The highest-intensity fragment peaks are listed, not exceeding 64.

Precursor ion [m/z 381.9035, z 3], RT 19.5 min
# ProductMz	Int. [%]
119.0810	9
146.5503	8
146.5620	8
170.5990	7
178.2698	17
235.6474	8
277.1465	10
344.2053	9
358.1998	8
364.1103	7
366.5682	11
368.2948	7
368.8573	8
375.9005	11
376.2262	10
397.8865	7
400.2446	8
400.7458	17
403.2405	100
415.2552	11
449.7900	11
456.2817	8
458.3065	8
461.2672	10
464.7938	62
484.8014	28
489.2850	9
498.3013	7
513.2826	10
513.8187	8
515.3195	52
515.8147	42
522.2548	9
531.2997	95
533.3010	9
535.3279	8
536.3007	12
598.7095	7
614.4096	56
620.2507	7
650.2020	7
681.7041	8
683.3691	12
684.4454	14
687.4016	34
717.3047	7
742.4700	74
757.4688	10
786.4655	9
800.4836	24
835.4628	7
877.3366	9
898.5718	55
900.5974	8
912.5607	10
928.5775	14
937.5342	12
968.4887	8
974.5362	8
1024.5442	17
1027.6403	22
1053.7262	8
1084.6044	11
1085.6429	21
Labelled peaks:
ion	m/z
c1	119.0810
c5++	344.2053
p-H2O+++	375.9005
p-NH3+++	376.2262
c6++	400.7458
c3	403.2405
z7++	449.7900
b7++	456.2817
z4	458.3065
c7++	464.7938
z8++	513.8187
c8++	515.3195
c4	531.2997
z5	614.4096
c5	687.4016
z6	742.4700
c6	800.4836
z7	898.5718
c7	928.5775
z8+H	1027.6403
Possible sequences: {"TQRQRLKTL": "firm"}
PTMs: none
Elemental formula: C48H90N18O14
Error: +0.2 ppm
Intensity explained: 59%
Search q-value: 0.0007
Measured neutral mass: 1142.689 Da
Order not fixed by the main ion series: none

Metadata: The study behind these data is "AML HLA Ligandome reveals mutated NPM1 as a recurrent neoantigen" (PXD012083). The sample derives from Homo sapiens. Sample details: clinical group: acute myeloid leukemia; extract: HLA-bound peptides (immunoprecipitation). No protease step here; the peptides were measured undigested. Fragmentation technique: EThcD.